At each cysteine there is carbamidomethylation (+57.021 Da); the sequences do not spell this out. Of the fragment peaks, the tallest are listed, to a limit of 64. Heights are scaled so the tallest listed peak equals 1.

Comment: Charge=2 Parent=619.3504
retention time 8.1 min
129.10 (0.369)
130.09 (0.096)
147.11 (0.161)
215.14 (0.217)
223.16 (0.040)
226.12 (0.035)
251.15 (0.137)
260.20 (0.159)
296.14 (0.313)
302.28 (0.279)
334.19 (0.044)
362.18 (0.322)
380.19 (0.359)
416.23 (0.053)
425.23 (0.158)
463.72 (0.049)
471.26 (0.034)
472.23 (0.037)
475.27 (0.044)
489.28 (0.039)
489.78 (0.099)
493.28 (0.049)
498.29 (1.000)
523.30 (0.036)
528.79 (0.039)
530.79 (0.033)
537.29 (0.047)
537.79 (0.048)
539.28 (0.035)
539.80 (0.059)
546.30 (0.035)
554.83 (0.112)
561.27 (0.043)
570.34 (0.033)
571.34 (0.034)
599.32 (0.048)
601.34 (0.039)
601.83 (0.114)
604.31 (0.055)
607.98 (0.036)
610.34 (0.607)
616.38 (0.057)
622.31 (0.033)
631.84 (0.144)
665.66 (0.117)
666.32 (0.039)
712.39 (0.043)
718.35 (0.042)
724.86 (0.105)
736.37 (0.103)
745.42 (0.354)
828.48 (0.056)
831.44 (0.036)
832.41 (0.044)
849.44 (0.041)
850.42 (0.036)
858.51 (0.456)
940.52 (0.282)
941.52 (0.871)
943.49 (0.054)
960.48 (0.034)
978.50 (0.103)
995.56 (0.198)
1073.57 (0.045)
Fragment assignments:
y1 147.11
y2 260.20
y5 616.38
y6 745.42
y7 858.51
y8 995.56
y8++ 498.29
y9++ 554.83
b3 380.19
b4 493.28
b6 736.37
b8 978.50
b9++ 546.30
y1-H2O 129.10
y1-NH3 130.09
y8-H2O++ 489.28
y8-NH3++ 489.78
b3-H2O 362.18
b4-H2O 475.27
b5-H2O 604.31
b6-H2O 718.35
b7-H2O 832.41
b8-H2O 960.48
b9-H2O 1073.57
b9-H2O++ 537.29
b9-NH3++ 537.79
a2 215.14
precursor-H2O++ 610.34
internal-IH-CO 223.16
internal-IH 251.15
First choice: EIHLENNKLK (0.99)
Modifications: none; Mass error: +2.9 ppm; Intensity explained: 61%; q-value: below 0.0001; From protein: Asporin (ASPN, Q9BXN1); Location: 293-302; Neutral mass: 1236.686 Da; Order not fixed by the main ion series: N7-K8

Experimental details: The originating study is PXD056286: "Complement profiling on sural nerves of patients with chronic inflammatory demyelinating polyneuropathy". Derived from Homo sapiens. Conditions of this sample: material: sural nerve. Protein cleavage by trypsin. Peptides were fragmented with HCD and the spectra were recorded on Q Exactive HF.